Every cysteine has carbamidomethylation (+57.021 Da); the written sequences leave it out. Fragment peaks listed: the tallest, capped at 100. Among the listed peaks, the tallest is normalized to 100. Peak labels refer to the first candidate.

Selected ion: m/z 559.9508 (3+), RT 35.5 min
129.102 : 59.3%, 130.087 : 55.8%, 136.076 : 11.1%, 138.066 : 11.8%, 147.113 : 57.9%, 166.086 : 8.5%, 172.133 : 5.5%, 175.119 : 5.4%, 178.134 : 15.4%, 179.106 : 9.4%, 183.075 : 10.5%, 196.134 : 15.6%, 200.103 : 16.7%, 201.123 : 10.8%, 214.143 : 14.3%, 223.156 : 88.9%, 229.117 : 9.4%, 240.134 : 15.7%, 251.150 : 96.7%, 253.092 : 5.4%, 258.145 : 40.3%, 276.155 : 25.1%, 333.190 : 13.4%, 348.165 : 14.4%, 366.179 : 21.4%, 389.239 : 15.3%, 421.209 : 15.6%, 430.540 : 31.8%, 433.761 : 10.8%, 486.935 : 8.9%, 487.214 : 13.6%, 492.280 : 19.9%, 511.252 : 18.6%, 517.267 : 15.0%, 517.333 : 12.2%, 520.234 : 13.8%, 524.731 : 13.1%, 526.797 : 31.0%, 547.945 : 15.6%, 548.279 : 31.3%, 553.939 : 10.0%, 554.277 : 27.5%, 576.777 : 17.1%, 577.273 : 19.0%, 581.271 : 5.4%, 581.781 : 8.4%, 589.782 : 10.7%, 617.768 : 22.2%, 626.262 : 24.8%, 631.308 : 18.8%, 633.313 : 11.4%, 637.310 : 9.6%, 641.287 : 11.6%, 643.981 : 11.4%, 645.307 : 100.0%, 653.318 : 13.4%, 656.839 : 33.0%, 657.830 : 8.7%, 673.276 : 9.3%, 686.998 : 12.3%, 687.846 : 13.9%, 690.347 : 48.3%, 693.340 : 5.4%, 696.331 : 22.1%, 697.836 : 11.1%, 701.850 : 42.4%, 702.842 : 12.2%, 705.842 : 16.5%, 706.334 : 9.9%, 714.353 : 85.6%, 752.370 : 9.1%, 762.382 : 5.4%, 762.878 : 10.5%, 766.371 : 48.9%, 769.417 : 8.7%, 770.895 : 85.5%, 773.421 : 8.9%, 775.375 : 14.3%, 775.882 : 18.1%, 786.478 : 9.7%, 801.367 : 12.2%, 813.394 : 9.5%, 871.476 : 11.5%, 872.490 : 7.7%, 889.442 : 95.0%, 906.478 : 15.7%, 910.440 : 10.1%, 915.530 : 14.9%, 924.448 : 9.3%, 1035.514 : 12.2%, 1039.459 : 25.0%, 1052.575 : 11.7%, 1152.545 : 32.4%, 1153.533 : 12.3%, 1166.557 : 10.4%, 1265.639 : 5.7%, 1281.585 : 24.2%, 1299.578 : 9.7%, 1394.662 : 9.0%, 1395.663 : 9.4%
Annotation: y1-H2O at 129.102; y1-NH3 at 130.087; y1 at 147.113; LD-CO internal at 201.123; a2 at 223.156; LD internal at 229.117; b2 at 251.150; y2-H2O at 258.145; y2 at 276.155; b3-H2O at 348.165; b3 at 366.179; y3 at 389.239; b8++ at 524.731; y8++ at 526.797; precursor-NH3+++ at 554.277; b5 at 626.262; b10++ at 645.307; y10++ at 656.839; b11-NH3++ at 693.340; b11++ at 701.850; y11-NH3++ at 705.842; y11++ at 714.353; y12-NH3++ at 762.382; b12++ at 766.371; y12++ at 770.895; y6 at 786.478; y7 at 915.530; y8 at 1052.575
Assignment: HLDMEHERLQLEK 0.99
Modified residues: none
Theoretical neutral mass: 1676.8304 Da
Precursor mass error: +0.1 ppm
Explained intensity: 49%
Source protein: Myb/SANT-like DNA-binding domain-containing protein 4 (MSANTD4, Q8NCY6)
Species: Homo sapiens
Measured neutral mass: 1676.831 Da
Residues the ladder does not order: M4-E5, L9-Q10

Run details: The material is from Homo sapiens. The study identifies SUMO-2 target proteins whose SUMOylation changes under replication stress in human cells. U2OS cells expressing His10-SUMO-2 were treated with hydroxyurea for 0, 2 or 24 hours, with parental U2OS cells as purification control, in five biological replicates; a site-specific approach mapped SUMO-2 acceptor lysines. Experimental condition: strain: U2OS; treatment: hydroxyurea; time: 2 h; extract: His10-SUMO-2 conjugate purification (denaturing). The proteins were cleaved with trypsin. Which fragmentation method? HCD.